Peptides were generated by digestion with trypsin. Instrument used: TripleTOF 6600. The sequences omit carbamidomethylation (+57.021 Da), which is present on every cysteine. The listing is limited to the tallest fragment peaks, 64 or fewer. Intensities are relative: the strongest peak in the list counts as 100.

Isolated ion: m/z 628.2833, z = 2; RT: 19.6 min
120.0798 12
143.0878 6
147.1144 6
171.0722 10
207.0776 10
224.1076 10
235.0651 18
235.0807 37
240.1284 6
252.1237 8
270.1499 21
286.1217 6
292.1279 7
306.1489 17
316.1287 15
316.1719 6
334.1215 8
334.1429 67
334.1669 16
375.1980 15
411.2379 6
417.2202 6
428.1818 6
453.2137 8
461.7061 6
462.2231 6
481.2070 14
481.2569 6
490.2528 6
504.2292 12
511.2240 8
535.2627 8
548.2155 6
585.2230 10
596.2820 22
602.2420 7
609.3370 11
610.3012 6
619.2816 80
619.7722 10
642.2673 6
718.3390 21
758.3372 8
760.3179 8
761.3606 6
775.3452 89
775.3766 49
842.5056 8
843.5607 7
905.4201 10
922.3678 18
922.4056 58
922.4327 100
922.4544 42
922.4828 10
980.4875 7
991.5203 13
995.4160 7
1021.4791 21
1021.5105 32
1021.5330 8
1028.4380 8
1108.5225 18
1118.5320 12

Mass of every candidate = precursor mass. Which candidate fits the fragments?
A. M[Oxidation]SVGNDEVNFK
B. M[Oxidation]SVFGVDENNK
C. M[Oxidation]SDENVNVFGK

Best fit: B
Ion types: b and y; matched: 7 for A, 14 for B and 4 for C.

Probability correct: 99%
Ion assignments:
y1: 147.1144
y3: 375.1980
y4: 504.2292
y5: 619.2816
y6: 718.3390
y7: 775.3452
y8: 922.4327
y8(2+): 461.7061
y9: 1021.5105
y10: 1108.5225
b2: 235.0807
b3: 334.1429
b4: 481.2070
b9: 995.4160
y5-NH3: 602.2420
y7-NH3: 758.3372
y8-NH3: 905.4201
y8-NH3(2+): 453.2137
b3-CH4SO: 270.1499
b3-H2O: 316.1287
b4-CH4SO: 417.2202
a2: 207.0776
a3: 306.1489
precursor-CH4SO(2+): 596.2820
precursor-NH3(2+): 619.7722
imm. F: 120.0798